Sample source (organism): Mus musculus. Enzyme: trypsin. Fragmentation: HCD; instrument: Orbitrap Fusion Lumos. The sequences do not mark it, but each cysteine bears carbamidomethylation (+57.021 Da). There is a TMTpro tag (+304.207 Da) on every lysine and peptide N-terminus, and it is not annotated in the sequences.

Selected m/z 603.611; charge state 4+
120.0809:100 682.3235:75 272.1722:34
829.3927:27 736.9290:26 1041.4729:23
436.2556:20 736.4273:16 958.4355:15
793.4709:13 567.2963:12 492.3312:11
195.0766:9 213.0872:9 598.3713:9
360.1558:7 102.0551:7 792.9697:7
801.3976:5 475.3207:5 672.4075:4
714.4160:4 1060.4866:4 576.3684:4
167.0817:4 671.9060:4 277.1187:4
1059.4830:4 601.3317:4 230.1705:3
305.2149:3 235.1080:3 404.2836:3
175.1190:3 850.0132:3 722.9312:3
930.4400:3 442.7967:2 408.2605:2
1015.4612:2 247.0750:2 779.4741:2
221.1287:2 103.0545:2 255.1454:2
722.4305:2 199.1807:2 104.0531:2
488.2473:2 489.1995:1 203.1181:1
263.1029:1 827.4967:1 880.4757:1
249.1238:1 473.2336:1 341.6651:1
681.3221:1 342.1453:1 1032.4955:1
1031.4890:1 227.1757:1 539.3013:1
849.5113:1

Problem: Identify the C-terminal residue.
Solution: Arginine, written R.

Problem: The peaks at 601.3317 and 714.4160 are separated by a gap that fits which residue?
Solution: Measured gap 113.0843 versus residue mass 113.0841: a match to leucine or isoleucine (L/I).

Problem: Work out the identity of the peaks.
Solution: 175.12 = y1 +R, 272.17 = y2 +P, 488.25 = y4 +TD, 601.33 = y5 +L, 714.42 = y6 +L, 827.50 = y7 +L, 442.80 = b2^2 +FK, 492.33 = b3^2 +V, 598.37 = b5^2 +PD, 671.91 = b6^2 +F, 736.43 = b7^2 +E, 792.97 = b8^2 +L, 849.51 = b9^2 +L, 255.15 = y2-NH3, 360.16 = internal-PDF, 489.20 = internal-PDFE, 102.06 = E immonium, 120.08 = F immonium, 305.21 = whole tag, 672.41 = b6^2 13C, 736.93 = b7^2 13C, 793.47 = b8^2 13C

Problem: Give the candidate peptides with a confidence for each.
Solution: FKVPDFELLLLTDPR
Confidence in the match: near certain, 99%
Not ruled out: none found

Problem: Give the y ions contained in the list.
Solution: y1, y2, y4, y5, y6 and y7.